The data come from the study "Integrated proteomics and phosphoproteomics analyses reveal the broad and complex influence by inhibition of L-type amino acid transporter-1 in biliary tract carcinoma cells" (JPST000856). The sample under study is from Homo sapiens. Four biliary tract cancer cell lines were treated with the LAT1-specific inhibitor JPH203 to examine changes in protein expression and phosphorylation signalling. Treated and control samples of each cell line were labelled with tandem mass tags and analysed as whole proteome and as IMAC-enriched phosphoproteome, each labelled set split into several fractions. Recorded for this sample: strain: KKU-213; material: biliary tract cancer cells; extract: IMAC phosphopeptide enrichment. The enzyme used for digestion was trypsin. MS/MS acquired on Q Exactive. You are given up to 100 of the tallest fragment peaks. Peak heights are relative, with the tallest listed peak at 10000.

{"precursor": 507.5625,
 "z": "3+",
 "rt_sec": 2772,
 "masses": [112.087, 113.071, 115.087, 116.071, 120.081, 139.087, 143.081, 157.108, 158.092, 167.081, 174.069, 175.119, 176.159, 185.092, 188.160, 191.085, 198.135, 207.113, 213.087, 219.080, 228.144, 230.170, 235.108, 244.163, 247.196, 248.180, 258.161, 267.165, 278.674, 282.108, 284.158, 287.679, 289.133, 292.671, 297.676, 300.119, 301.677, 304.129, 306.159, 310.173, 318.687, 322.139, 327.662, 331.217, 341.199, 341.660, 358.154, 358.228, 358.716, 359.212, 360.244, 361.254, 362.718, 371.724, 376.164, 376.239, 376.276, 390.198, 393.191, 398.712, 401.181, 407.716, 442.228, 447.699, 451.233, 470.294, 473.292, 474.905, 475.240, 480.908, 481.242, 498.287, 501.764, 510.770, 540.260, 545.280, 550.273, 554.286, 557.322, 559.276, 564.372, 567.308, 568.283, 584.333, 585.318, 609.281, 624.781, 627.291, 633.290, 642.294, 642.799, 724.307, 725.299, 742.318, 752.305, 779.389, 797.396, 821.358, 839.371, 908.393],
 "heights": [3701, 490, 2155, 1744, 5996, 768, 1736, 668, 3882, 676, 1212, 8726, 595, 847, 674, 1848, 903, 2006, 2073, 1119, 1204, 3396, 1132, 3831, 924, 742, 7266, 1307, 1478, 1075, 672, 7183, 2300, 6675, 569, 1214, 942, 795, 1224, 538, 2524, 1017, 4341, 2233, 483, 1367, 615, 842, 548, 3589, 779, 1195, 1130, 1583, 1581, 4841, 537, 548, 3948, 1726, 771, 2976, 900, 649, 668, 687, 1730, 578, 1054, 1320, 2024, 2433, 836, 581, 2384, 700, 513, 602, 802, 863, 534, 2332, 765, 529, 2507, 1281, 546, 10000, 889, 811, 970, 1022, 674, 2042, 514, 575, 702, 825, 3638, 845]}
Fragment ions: 112.09 imm. R-NH3, 120.08 imm. F, 157.11 y1-H2O, 158.09 y1-NH3, 175.12 y1, 185.09 internal-PD-CO, 191.09 internal-SM-CO, 207.11 internal-SF-CO, 213.09 internal-PD, 219.08 internal-SM, 230.17 intact tag, 235.11 internal-SF, 258.16 b2++, 282.11 internal-PDS-H2O, 289.13 y2-NH3, 292.67 b3-H3PO4++, 300.12 internal-PDS, 304.13 internal-SFS-H2O, 306.16 y2, 322.14 internal-SFS, 331.22 a1, 341.20 b4-H3PO4++, 341.66 b3++, 359.21 b1, 376.16 y3-NH3, 393.19 y3, 398.71 b5-H3PO4++, 442.23 b6-H3PO4++, 447.70 b5++, 474.91 parent-H3PO4+++, 498.29 b2-NH3, 540.26 y4, 559.28 b8-H3PO4++, 584.33 b3-H3PO4, 609.28 y5-H2O, 627.29 y5, 724.31 y6-H2O, 725.30 y6-NH3, 742.32 y6, 821.36 y7-H2O, 839.37 y7, 908.39 y8-H3PO4
Suggested sequence: [+229.1629]-ERS[+79.9663]PDSFSMR (firm, 99%)
Mods: a TMT 6/10/11-plex tag on the N-terminus and phosphorylation on S3
Calculated monoisotopic mass: 1519.6693 Da
Precursor error: -2.4 ppm
Explained intensity: 57%
Taxon: Homo sapiens
Neutral mass: 1519.666 Da
Residues the ladder does not order: none